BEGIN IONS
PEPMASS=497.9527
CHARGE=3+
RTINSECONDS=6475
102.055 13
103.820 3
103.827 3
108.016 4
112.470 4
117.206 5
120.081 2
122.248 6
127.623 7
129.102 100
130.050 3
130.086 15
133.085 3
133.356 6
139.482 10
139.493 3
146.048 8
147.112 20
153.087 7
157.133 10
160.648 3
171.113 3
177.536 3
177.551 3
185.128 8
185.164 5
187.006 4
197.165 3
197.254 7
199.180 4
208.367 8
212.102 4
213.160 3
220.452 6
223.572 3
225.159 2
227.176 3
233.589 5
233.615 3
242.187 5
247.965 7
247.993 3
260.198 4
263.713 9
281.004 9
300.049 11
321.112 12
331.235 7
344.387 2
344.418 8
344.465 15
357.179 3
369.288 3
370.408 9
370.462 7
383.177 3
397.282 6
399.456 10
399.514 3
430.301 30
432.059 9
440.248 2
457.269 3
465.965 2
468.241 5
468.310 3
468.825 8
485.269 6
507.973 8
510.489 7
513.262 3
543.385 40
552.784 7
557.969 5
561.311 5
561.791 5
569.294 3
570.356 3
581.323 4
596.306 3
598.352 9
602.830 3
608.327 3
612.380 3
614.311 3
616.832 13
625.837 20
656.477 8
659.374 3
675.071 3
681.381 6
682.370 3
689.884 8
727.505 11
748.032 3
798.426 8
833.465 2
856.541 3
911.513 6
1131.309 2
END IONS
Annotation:
mz,ion
147.11,y(1) +K
260.20,y(2) +L
331.24,y(3) +A
430.30,y(4) +V
543.39,y(5) +L
656.48,y(6) +L
727.51,y(7) +A
561.31,y(10)^2 +NLE[+37.9469]
625.84,y(11)^2 +E
689.88,y(12)^2 +K
242.19,b(2) +LK
485.27,b(4) +EN
598.35,b(5) +L
383.18,b(6)^2 +E[+37.9469]
581.32,b(10)^2
616.83,b(11)^2 +A
129.10,y(1)-H2O
130.09,y(1)-NH3
681.38,y(12)-NH3^2
225.16,b(2)-NH3
468.24,b(4)-NH3
608.33,b(11)-NH3^2
357.18,ENL internal
397.28,ALLV internal
102.06,imm. E
Putative IDs:
* LKENLEALLVALK and a calcium ion in place of two protons (+37.947 Da), position not fixed by the fragments: high
From protein: Large ribosomal subunit protein uL1 (rplA, P0A7L2)
Position in protein: 185-197
Neutral mass: 1490.836 Da

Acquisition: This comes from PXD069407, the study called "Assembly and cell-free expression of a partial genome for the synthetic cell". Experimental condition: material: cell-free expression reaction (PURE system); time: 16 h at 37 °C; extract: tryptic digest. enzyme=trypsin. The data come from Q Exactive.